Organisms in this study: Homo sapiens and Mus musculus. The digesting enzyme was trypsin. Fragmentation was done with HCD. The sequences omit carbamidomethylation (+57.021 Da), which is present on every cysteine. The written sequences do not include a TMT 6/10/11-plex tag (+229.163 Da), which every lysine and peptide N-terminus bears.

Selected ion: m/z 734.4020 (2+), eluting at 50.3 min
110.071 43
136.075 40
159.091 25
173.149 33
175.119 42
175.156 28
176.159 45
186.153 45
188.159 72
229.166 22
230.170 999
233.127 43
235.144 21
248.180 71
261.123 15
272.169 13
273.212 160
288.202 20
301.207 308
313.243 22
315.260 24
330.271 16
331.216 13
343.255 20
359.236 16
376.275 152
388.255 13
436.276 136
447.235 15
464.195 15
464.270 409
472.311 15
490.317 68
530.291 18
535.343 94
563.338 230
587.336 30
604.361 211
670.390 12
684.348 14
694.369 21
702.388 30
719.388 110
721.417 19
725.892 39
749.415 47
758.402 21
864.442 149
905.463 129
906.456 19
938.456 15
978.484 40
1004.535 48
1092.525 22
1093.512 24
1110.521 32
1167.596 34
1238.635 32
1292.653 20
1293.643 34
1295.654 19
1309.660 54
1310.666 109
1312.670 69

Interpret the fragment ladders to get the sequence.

In neutral form, the 2+ precursor at m/z 734.4020 has a mass of 1466.789 Da.

Starting from water plus a proton (19.018), the y series reads from the C-terminus:
y1 376.275: +357.257 = K(+229.16)
y2 490.317: +114.042 = N
y3 604.361: +114.044 = N
y4 719.388: +115.027 = D
y5 905.463: +186.075 = W
y6 1004.535: +99.072 = V
y7 1167.596: +163.061 = Y
MH+ exceeds the last y ion by 300.20, corresponding to A with the terminal +229.16

With a proton (1.007) as the starting point, the b ladder from the N-terminus reads:
b1 301.207: +300.200 = A with the terminal +229.16
b2 464.270: +163.063 = Y
b3 563.338: +99.068 = V
b4 749.415: +186.077 = W
b5 864.442: +115.027 = D
b6 978.484: +114.042 = N
b7 1092.525: +114.041 = N
(MH+ - H2O) less the final b ion: 357.26 = K(+229.16)

Peptide matched to the spectrum: AYVWDNNK, computed mass 1466.792 Da.

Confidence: 0.99
Peak labels:
230.17 tag ion
464.27 b(2)+
301.21 b(1)+
563.34 b(3)+
604.36 y(3)+
273.21 a(1)+
376.28 y(1)+
864.44 b(5)+
436.28 a(2)+
905.46 y(5)+
719.39 y(4)+
535.34 a(3)+
490.32 y(2)+
1004.54 y(6)+
749.42 b(4)+
978.48 b(6)+
136.08 Imm-Y
725.89 p-NH3++
1167.60 y(7)+
587.34 y(3)-NH3+
159.09 Imm-W
1092.53 b(7)+
721.42 a(4)+
472.31 y(2)-H2O+